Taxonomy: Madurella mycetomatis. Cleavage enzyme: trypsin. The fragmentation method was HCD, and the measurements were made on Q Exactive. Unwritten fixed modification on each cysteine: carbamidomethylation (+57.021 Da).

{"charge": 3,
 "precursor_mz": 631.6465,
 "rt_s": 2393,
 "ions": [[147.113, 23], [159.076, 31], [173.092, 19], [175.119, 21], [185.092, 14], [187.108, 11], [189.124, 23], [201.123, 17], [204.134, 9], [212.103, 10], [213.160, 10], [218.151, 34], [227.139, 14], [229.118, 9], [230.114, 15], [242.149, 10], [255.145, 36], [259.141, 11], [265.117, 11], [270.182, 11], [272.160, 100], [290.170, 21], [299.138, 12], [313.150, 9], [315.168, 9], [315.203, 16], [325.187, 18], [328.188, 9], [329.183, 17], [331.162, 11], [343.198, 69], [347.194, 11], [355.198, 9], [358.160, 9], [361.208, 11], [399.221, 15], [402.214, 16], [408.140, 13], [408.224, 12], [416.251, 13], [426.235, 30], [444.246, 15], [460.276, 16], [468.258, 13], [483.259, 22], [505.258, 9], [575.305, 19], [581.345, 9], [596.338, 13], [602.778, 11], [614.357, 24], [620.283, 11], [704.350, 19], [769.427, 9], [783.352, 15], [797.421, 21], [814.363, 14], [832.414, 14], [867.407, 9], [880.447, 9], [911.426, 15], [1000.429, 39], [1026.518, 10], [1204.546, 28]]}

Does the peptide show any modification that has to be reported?
No, none.

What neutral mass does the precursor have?
1891.918 Da, i.e. (m/z − 1.00728) × 3.

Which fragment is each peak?
- 147.113: y1 +K
- 218.151: y2 +A
- 347.194: y3 +E
- 460.276: y4 +L
- 575.305: y5 +D
- 704.350: y6 +E
- 867.407: y7 +Y
- 832.414: y14++
- 230.114: b3 +GAT
- 426.235: b5 +PV
- 1026.518: b10
- 201.123: y2-NH3
- 329.183: y3-H2O
- 212.103: b3-H2O
- 408.224: b5-H2O
- 880.447: b9-NH3
- 505.258: b10-NH3++
- 358.160: internal EDL
- 408.140: internal YED
- 468.258: internal PVRD
- 581.345: internal PVRDL

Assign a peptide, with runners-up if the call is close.
GATPVRDLSEYEDLEAK (0.99)

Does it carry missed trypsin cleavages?
It contains 1, located after R6.